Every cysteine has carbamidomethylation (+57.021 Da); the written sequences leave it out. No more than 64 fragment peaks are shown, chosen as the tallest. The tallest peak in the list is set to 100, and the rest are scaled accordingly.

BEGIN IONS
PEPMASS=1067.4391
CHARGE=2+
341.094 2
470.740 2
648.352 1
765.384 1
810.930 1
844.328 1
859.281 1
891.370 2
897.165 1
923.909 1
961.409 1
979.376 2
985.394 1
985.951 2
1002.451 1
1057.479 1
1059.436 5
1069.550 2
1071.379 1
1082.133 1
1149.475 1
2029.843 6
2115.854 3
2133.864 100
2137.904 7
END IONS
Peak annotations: p (2133.864) | b8 (985.394) | y10 (1149.475) | y9-H2O (1002.451)
Candidates:
1) ECCHGDLLECADDRAELA [60%]
2) anything else [40%]
Precursor neutral mass: 2132.864 Da

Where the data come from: The sample analysed here came from Mus musculus. Sample conditions: material: sperm from caudal epididymis; time: 8 weeks old; multiplexed genotypes: Tmem232 knockout and wild type. Digest: trypsin. Spectra were acquired on timsTOF Pro. Fragment m/z values are singly charged equivalents where a charge could be assigned, and as recorded otherwise.